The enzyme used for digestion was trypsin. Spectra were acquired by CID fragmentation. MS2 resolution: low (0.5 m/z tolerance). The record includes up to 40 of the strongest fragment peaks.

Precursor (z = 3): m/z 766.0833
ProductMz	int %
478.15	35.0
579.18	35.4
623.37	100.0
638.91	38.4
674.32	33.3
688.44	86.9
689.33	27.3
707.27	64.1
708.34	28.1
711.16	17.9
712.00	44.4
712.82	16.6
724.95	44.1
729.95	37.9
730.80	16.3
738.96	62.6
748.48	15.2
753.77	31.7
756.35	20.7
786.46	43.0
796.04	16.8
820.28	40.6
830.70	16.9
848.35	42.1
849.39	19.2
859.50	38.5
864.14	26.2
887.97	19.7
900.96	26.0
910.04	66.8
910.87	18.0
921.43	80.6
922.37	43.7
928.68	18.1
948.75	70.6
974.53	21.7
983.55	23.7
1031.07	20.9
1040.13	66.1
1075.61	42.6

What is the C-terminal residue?
K, lysine.

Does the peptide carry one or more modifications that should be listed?
The answer is no.

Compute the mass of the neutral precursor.
2295.228 Da, calculated as (m/z − 1.00728) × 3.

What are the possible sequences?
IGVDNHVLPLDCVTLQTFLAK
How sure: 99%
Lower-ranked matches: -

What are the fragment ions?
478.15 y4; 579.18 y5; 638.91 b12++; 688.44 b13++; 707.27 y6; 708.34 y6 isotope; 724.95 y13++; 738.96 b14++; 820.28 y7; 830.70 y15++; 848.35 b8; 849.39 b8 isotope; 859.50 b16++; 900.96 b17-H2O++; 910.04 b17++; 921.43 y8; 922.37 y8 isotope; 974.53 b18-H2O++; 983.55 b18++; 1031.07 b19-H2O++; 1040.13 b19++; 1075.61 b20++

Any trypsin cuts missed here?
No.

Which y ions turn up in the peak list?
y4, y5, y6, y7, y8, y13 and y15.